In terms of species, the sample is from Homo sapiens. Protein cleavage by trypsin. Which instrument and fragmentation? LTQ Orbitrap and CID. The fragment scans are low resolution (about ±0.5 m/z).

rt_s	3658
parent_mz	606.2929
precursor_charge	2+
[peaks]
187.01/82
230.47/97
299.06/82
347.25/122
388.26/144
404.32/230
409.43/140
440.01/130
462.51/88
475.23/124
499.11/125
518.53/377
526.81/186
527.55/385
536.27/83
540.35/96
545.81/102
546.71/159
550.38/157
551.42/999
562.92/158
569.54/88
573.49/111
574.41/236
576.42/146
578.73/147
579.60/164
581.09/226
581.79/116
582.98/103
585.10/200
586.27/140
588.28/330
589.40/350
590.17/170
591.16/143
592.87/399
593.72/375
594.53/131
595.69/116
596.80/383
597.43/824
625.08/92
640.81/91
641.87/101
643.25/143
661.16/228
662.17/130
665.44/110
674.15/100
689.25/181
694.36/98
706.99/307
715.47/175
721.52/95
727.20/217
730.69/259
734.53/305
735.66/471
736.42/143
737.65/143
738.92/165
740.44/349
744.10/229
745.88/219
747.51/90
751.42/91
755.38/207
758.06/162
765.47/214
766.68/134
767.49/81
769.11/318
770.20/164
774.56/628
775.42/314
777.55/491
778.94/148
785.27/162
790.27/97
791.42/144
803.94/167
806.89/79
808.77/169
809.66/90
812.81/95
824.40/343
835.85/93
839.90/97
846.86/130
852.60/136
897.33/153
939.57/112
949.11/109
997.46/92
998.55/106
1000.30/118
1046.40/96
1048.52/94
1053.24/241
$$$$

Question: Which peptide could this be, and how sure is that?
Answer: {"SANDSWFGSLK": "confident, 99%"}

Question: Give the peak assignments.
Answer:
m/z 551.42: y5
m/z 597.43: precursor-H2O++
m/z 527.55: y9++
m/z 824.40: y7
m/z 404.32: y4
m/z 661.16: b6
m/z 562.92: y10++
m/z 388.26: b4
m/z 643.25: b6-H2O
m/z 662.17: b6 13C
m/z 475.23: b5
m/z 347.25: y3
m/z 939.57: y8
m/z 790.27: b7-H2O

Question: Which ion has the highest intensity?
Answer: m/z 551.42: y5, the last 5 residues (FGSLK), charge 1+.

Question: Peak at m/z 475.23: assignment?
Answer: mz=475.23; ion=b5; description=the first 5 residues (SANDS), charge 1+

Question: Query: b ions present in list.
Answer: b4, b5 and b6.